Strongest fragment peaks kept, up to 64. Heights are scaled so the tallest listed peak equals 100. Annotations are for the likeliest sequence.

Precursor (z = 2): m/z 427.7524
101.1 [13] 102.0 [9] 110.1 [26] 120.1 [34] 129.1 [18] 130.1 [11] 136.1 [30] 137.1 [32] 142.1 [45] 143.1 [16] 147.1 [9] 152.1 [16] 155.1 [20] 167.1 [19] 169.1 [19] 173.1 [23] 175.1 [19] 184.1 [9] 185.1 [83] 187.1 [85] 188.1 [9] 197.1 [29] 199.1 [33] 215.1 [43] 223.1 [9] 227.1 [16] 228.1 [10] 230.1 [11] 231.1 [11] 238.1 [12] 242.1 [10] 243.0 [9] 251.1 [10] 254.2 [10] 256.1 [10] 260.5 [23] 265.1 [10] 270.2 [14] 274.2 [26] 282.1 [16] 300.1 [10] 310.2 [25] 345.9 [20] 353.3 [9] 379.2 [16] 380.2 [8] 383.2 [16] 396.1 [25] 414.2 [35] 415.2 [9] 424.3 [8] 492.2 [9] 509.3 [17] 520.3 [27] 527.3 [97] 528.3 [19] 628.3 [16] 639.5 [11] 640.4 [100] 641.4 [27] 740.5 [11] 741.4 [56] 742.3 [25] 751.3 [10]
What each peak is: {"y1-H2O": 167.1, "y1": 185.1, "a2": 187.1, "b2-H2O": 197.1, "b2": 215.1, "y2-H2O": 282.1, "y2": 300.1, "b3-H2O": 310.2, "y3-H2O": 396.1, "y3": 414.2, "y3 isotope": 415.2, "y4-H2O": 509.3, "y4": 527.3, "y4 isotope": 528.3, "y5": 640.4, "y5 isotope": 641.4, "y6": 741.4, "y6 isotope": 742.3}
Best hit: LTILNDR[+10.0083]
Probability: 0.99
Elemental formula: C30[13C]6H65N7[15N]4O12 | Bond coverage: 6 of 6 | Neutral mass: 853.490 Da

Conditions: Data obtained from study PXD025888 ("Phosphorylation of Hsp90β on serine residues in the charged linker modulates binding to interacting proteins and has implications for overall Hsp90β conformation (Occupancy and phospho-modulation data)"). Organism(s): Homo sapiens. Note that the instrument was Orbitrap Fusion. The fragment scans are low resolution (about ±0.5 m/z).